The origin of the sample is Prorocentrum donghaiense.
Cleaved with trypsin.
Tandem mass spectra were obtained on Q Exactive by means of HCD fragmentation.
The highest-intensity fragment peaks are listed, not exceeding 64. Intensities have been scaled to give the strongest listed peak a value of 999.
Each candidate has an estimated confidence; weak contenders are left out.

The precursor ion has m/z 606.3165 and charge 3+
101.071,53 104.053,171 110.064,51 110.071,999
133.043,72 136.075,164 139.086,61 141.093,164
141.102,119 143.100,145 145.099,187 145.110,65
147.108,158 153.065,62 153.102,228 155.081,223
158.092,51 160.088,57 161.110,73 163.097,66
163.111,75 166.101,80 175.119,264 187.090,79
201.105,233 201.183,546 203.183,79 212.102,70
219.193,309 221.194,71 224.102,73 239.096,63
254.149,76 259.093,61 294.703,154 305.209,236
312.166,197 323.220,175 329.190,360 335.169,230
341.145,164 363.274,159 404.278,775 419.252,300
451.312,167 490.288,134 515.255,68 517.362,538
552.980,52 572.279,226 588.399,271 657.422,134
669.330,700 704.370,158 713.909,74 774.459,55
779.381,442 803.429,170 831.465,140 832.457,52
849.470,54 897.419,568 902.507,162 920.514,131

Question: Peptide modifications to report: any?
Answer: Yes, namely an iTRAQ 8-plex tag on the N-terminus and carbamidomethylation on C4.

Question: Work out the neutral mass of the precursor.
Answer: Neutral mass: 1815.928 Da; formula: (m/z − 1.00728) × 3.

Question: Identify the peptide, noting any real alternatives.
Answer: (+304.21)-VIAC(+57.02)TAPMPGGEPGR
Probability: 99%
Competing matches: none

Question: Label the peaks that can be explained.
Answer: 104.053 immonium M | 133.043 immonium C(cam) | 158.092 y_1-NH3 | 175.119 y_1 | 212.102 internal PGG | 305.209 whole tag | 312.166 y_3-NH3 | 329.190 y_3 | 335.169 y_7++ | 341.145 internal PGGE | 404.278 b_1 | 515.255 y_5 | 517.362 b_2 | 572.279 y_6 | 588.399 b_3 | 669.330 y_7 | 831.465 b_5-H2O | 849.470 b_5 | 897.419 y_9 | 902.507 b_6-H2O | 920.514 b_6

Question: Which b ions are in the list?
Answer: b1, b2, b3, b5 and b6.